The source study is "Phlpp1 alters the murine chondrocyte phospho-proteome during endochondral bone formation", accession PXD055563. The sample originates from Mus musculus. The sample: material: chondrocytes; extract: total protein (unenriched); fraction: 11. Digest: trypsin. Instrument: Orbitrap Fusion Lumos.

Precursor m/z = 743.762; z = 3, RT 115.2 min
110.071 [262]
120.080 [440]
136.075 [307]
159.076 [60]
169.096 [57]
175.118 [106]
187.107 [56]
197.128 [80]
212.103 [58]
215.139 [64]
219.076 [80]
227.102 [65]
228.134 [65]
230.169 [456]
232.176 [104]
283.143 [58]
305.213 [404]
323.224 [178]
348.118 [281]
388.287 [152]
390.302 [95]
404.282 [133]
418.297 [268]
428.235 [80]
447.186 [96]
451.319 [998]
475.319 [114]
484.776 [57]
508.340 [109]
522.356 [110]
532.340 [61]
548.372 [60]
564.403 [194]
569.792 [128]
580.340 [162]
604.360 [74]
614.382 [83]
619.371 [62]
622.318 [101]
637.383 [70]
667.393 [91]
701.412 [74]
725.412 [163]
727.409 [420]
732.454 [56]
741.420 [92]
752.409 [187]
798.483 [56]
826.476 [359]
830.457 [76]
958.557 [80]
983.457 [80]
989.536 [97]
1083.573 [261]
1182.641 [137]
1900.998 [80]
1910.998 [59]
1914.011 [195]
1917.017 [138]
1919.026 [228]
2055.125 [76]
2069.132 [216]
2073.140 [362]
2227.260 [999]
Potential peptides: unassigned
Observed mass: 2228.264 Da